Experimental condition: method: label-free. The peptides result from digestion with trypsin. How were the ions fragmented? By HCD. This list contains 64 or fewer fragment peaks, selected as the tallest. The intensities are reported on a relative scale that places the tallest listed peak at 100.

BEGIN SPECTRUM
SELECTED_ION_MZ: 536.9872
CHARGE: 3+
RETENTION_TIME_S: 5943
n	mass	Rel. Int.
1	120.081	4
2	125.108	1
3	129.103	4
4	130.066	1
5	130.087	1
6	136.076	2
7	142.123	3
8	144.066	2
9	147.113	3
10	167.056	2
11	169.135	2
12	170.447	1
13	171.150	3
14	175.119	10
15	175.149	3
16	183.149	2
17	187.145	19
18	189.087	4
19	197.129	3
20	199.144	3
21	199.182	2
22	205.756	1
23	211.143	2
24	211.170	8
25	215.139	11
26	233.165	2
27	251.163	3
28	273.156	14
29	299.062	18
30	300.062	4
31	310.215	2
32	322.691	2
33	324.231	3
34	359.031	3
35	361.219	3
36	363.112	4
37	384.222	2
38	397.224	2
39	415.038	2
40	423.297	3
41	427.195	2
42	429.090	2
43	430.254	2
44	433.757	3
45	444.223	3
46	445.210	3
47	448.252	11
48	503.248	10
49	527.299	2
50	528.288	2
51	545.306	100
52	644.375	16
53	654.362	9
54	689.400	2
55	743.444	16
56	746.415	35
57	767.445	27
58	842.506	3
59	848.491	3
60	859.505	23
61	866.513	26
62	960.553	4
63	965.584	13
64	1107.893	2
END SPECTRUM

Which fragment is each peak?
| m/z | ion |
|---|---|
| 175.119 | y1 +R |
| 361.219 | y3 +SV |
| 448.252 | y4 +S |
| 545.306 | y5 +P |
| 273.156 | y5 2+ |
| 644.375 | y6 +V |
| 322.691 | y6 2+ |
| 743.444 | y7 +V |
| 842.506 | y8 +V |
| 444.223 | b3 +KEW |
| 654.362 | b5 +PL |
| 767.445 | b6 +L |
| 384.222 | b6 2+ |
| 866.513 | b7 +V |
| 433.757 | b7 2+ |
| 965.584 | b8 +V |
| 527.299 | y5-H2O |
| 427.195 | b3-NH3 |
| 169.135 | internal VP-CO |
| 171.150 | internal VV-CO |
| 183.149 | internal PL-CO |
| 197.129 | internal VP |
| 199.144 | internal VV |
| 211.143 | internal PL |
| 324.231 | internal PLL |
| 397.224 | internal WPL |
| 423.297 | internal PLLV |

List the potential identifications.
KEWPLLVVVPSSVR
Conf.: 0.99
Alternative assignments: none

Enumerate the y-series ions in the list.
y1, y3, y4, y5, y6, y7 and y8.

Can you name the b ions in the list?
b3, b5, b6, b7 and b8.

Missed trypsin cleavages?
1 found, after K1.

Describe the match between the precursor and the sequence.
The m/z should be 536.9872 in theory, so the error is -0.1 ppm.